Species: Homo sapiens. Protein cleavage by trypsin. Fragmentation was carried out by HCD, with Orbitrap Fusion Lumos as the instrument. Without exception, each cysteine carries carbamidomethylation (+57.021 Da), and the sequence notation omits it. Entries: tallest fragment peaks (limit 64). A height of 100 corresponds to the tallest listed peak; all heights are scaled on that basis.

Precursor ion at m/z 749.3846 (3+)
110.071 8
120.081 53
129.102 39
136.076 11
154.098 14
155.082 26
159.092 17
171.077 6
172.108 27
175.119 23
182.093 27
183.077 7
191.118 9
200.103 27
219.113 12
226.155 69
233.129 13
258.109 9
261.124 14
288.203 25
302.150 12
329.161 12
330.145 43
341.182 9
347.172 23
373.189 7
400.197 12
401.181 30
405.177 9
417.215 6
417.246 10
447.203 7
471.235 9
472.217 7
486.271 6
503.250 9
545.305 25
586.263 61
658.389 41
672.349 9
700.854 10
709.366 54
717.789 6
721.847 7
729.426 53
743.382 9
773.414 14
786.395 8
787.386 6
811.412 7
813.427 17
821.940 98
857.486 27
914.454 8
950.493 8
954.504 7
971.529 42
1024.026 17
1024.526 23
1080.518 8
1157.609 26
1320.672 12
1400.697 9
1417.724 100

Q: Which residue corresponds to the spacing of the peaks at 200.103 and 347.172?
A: The step is 147.069; phenylalanine (F) has residue mass 147.068 and matches it.

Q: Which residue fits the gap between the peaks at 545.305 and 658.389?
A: The spacing comes out at 113.084. That corresponds to leucine or isoleucine (L/I), residue mass 113.084.

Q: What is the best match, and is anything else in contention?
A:
1. QAFAADPKPYWNQALQELR (confidence 0.99)

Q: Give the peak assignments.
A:
- immonium F, 120.081
- immonium Y, 136.076
- immonium W, 159.092
- a2, 172.108
- y1, 175.119
- b2-H2O, 182.093
- b2-NH3, 183.077
- int AF-CO, 191.118
- b2, 200.103
- int AF, 219.113
- int PK, 226.155
- int PY-CO, 233.129
- int QE, 258.109
- int PY, 261.124
- y2, 288.203
- b3-H2O, 329.161
- b3-NH3, 330.145
- int DPK, 341.182
- b3, 347.172
- b4-H2O, 400.197
- b4-NH3, 401.181
- int FAAD, 405.177
- y3, 417.246
- int PYW, 447.203
- b5-H2O, 471.235
- b5-NH3, 472.217
- y8++, 486.271
- y4, 545.305
- b6-H2O, 586.263
- y5, 658.389
- int PKPYW, 672.349
- y11-NH3++, 700.854
- y11++, 709.366
- y6, 729.426
- precursor-H2O+++, 743.382
- y12++, 773.414
- int PKPYWN, 786.395
- b8-H2O, 811.412
- y13-NH3++, 813.427
- y13++, 821.940
- y7, 857.486
- y16++, 950.493
- y8-NH3, 954.504
- y8, 971.529
- y17++, 1024.026
- y17++ iso1, 1024.526
- y9, 1157.609
- y10, 1320.672
- y11-NH3, 1400.697
- y11, 1417.724

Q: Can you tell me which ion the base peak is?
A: m/z 1417.724 = y11; the last 11 residues (PYWNQALQELR), charge 1+.

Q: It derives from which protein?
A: Fibroblast growth factor-binding protein 2 (FGFBP2, Q9BYJ0), residues 82 to 100.

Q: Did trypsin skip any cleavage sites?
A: It has none.